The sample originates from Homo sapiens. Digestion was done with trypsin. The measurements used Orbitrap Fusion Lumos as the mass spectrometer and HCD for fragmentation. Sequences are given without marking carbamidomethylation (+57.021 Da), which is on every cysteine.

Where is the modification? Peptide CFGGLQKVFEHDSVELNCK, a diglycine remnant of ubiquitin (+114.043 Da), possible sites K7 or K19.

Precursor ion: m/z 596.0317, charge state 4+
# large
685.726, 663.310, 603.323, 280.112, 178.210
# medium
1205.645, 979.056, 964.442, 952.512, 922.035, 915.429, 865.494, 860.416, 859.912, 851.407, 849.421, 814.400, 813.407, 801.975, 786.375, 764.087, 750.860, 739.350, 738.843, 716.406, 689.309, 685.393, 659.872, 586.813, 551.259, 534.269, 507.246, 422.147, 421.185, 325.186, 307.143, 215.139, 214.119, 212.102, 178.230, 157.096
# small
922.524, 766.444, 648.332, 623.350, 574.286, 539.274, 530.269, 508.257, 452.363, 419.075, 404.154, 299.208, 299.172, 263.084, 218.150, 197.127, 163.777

The peptide is CFGGLQK(gg)VFEHDSVELNCK, with the modification on K7. Localization to K7 is in line with y5 at 663.310, y11++ at 689.309 and y7 at 849.421; localization to K19 is not.

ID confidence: very strong
Peak labels: a2 280.112, y5 663.310, b14++ iso1 860.416, y12++ iso1 739.350, y11++ 689.309, y7 849.421, y4 534.269, b14++ 859.912, y12++ 738.843, y9++ 551.259, y8 964.442, y2 307.143, y3 421.185, b15-H2O++ 915.429, b4 422.147, y13-NH3++ 851.407, y3-NH3 404.154, int. GLQ 299.172